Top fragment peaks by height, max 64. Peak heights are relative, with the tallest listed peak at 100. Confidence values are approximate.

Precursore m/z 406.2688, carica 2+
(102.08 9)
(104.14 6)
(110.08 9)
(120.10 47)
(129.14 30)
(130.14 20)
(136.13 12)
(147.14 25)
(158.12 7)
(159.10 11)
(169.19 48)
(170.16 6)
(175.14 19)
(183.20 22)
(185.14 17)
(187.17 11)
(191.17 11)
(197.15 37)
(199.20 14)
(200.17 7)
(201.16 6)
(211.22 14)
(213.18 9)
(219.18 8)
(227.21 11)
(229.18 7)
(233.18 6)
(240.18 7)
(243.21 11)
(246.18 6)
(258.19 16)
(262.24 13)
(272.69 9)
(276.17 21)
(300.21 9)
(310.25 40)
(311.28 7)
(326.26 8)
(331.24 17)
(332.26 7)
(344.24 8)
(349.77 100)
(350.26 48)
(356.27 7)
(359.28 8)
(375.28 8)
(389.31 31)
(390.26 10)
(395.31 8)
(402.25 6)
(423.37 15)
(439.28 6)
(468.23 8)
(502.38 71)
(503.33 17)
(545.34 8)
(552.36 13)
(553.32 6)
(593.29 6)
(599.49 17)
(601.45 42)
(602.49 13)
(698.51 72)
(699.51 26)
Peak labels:
147.14 y1 +K
276.17 y2 +E
389.31 y3 +L
502.38 y4 +L
601.45 y5 +V
698.51 y6 +P
349.77 y6(2+)
211.22 b2 +IP
310.25 b3 +V
423.37 b4 +L
129.14 y1-H2O
258.19 y2-H2O
183.20 a2
395.31 a4
390.26 y3 M+1
503.33 y4 M+1
602.49 y5 M+1
699.51 y6 M+1
Top hit: IPVLLEK (near certain, 99%)
Elemental formula: C39H70N8O10
Monoisotopic mass: 810.5215 Da
Mass error: +1.9 ppm
Share of listed intensity explained: 50%
Backbone bonds with an ion: 6 of 6
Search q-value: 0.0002
From protein: Alanine--tRNA ligase (alaS, A9A565)
Position in protein: 767-773
Taxon: Nitrosopumilus maritimus
Observed mass: 810.523 Da

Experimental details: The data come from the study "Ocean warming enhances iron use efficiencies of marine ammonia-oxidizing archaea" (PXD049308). Sample from Nitrosopumilus maritimus SCM1. Sample details: strain: SCM1; material: whole cells; medium: trace metal clean medium with 1 mM ammonia. Protease used: trypsin. Run on Orbitrap Fusion. The fragment scans are low resolution (about ±0.5 m/z).